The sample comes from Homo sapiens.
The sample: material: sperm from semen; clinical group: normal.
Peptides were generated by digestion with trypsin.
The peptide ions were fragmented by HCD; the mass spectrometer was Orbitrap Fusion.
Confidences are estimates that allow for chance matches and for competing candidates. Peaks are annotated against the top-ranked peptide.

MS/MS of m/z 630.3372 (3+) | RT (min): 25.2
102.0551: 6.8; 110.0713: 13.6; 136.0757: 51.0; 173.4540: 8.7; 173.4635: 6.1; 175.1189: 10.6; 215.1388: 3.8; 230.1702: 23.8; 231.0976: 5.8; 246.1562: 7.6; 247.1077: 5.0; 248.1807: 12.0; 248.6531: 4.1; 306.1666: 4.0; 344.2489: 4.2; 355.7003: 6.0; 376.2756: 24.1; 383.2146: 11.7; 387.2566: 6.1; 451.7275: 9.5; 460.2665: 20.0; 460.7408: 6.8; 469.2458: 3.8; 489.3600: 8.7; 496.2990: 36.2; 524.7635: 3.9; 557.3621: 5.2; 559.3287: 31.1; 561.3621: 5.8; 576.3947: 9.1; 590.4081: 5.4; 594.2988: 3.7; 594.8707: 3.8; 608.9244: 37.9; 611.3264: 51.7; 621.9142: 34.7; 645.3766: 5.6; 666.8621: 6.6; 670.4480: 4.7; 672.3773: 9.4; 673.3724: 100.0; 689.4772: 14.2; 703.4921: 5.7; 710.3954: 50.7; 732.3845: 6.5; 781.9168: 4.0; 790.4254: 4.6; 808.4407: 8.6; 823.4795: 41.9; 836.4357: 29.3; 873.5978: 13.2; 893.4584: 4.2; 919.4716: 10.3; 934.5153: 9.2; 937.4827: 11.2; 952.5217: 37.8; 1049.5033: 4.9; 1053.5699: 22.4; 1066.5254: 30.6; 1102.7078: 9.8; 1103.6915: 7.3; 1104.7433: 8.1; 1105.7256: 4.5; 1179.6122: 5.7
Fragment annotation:
102.06,Imm-E
110.07,Imm-H
136.08,Imm-Y
175.12,y1
230.17,cleaved tag
231.10,internal TQ(deam)
246.16,y2
248.65,y4++
306.17,y5++
355.70,y6++
383.21,y3
496.30,y4
559.33,b3
594.30,y5-NH3
611.33,y5
645.38,a4
673.37,b4
710.40,y6
808.44,a5
823.48,y7
836.44,b5
919.47,b6-H2O
934.52,y8-H2O
937.48,b6
952.52,y8
1049.50,b7-NH3
1053.57,y9
1066.53,b7
1179.61,b8
Best candidate: (tmt)-TEVNYTQ(deam)LVDLHAR
Match confidence: secure
Alternative assignments: none in contention
PTMs: a TMT 6/10/11-plex tag on the N-terminus and deamidation on Q7
Molecular formula: C80[13C]4H134N21[15N]O27
Monoisotopic mass: 1887.9893 Da
Bond coverage: 11 of 13
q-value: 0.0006
Observed mass: 1887.990 Da
Order not fixed by the main ion series: T1-V3